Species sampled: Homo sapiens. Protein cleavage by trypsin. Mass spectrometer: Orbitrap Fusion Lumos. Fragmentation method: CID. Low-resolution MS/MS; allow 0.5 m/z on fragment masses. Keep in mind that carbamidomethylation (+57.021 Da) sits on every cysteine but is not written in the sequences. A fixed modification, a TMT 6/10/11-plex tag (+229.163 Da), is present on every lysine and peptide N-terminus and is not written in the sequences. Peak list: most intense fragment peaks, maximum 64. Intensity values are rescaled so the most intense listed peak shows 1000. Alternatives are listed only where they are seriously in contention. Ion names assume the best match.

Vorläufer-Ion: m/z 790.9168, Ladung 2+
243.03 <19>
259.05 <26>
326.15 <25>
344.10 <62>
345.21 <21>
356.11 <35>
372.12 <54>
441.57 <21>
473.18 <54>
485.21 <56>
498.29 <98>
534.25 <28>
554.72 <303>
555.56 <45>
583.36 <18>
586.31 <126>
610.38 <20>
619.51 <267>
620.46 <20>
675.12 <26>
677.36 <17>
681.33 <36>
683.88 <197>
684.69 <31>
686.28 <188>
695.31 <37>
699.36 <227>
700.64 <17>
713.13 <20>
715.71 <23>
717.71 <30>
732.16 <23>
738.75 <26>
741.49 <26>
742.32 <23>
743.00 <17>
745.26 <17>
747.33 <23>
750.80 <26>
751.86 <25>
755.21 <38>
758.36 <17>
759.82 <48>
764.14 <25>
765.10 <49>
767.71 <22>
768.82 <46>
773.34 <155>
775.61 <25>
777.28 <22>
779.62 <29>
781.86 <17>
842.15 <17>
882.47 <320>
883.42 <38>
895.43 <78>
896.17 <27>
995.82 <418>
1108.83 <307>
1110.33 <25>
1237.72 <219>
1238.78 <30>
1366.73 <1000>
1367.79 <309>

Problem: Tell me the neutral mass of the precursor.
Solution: Multiplying (m/z − 1.00728) by 2 gives a neutral mass of 1579.819 Da.

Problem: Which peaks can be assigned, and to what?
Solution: 344.10 (y3 +EPV); 473.18 (y4 +E); 586.31 (y5 +L); 699.36 (y6 +L); 895.43 (y8 +PV); 345.21 (b1 +D); 686.28 (b4 +PDE); 882.47 (b6 +PV); 1237.72 (b9 +LLE); 1366.73 (b10 +E); 326.15 (y3-H2O); 681.33 (y6-H2O); 883.42 (b6 isotope); 1238.78 (b9 isotope); 1367.79 (b10 isotope)

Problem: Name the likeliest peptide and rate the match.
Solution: DPDEPVLLEEPV - firm

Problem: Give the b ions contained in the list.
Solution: b1, b4, b6, b9 and b10.

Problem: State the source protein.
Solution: Aldo-keto reductase family 1 member A1 (AKR1A1, P14550), residues 222 to 233.

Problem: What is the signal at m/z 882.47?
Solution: It is b6 at m/z 882.47: the first 6 residues (DPDEPV), charge 1+.